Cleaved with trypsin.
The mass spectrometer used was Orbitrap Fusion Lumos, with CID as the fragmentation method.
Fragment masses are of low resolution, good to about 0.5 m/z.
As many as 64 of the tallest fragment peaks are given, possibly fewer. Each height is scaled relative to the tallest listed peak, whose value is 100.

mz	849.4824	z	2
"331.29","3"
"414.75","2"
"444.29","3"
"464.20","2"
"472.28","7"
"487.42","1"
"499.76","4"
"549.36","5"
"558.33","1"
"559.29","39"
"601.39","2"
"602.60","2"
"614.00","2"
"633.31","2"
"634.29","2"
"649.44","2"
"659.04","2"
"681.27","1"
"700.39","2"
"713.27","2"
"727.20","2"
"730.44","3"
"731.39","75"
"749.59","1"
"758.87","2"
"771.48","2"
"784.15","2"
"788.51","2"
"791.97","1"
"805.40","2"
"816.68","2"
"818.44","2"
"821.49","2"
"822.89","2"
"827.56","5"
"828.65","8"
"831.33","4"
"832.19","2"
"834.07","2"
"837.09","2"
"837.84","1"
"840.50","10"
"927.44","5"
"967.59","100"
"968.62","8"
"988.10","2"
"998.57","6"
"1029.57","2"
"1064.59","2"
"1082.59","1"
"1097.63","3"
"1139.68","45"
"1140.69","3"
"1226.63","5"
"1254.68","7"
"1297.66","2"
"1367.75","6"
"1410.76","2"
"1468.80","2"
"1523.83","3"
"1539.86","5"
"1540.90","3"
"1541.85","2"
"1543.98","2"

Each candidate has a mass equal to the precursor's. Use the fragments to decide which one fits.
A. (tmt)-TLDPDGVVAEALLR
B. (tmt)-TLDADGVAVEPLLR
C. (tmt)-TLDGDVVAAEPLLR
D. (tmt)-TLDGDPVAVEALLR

D, peptide (tmt)-TLDGDPVAVEALLR. The b and y ions that match come to 17 for A, 9 for B, 12 for C and 21 for D.

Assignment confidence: very strong
Assignments: [(331.29, "b1"), (444.29, "b2"), (472.28, "y4"), (559.29, "b3"), (601.39, "y5"), (700.39, "y6"), (713.27, "b5-H2O"), (731.39, "b5"), (771.48, "y7"), (840.50, "prec-H2O++"), (927.44, "b7"), (967.59, "y9"), (968.62, "y9 isotope"), (998.57, "b8"), (1097.63, "b9"), (1139.68, "y11"), (1140.69, "y11 isotope"), (1226.63, "b10"), (1254.68, "y12"), (1297.66, "b11"), (1367.75, "y13"), (1410.76, "b12"), (1523.83, "b13")]